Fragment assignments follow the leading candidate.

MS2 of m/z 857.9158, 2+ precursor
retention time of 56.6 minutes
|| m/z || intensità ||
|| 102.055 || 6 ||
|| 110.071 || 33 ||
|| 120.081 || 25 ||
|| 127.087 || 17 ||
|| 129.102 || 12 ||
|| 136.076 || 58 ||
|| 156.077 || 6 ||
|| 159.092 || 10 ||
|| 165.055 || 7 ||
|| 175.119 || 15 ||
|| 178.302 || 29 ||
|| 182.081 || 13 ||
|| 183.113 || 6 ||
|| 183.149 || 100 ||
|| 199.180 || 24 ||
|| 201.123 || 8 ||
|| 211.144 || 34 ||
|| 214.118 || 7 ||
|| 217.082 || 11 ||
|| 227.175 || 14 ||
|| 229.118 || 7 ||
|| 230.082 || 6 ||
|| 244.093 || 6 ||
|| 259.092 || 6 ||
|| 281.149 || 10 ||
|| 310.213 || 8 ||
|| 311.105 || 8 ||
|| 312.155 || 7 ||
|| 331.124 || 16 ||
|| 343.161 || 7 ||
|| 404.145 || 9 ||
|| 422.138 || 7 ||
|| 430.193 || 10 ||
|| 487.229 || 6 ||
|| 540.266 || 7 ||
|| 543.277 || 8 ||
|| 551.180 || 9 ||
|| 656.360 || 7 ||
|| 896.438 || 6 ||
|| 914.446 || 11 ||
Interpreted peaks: 182.08 (y1+ +Y); 281.15 (y2+ +V); 227.18 (b2+ +LL); 656.36 (b6+); 914.45 (b8+ +EE); 540.27 (b5-NH3+); 896.44 (b8-H2O+); 199.18 (a2+); 310.21 (int(PIV)); 331.12 (int(SEN)); 343.16 (int(ENV)); 430.19 (int(SENV)); 102.06 (Imm-E); 136.08 (Imm-Y)
Peptide call: LLSENVEEYM[+15.9949]PIVY (likely); else LLSENVEEYMP[+15.9949]IVY (long shot)
The site of the modification is ambiguous.

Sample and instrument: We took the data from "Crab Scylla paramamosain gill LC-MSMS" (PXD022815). The sample originates from Scylla paramamosain. Label-free proteomics of mud crab gills to study responses to low (5 ppt) and high (33 ppt) salinity compared with 25 ppt control, after 6 hours and 10 days of exposure. Three individuals per group were sampled. Proteolysis: trypsin. MS instrument: Orbitrap Fusion Lumos | fragmentation: HCD.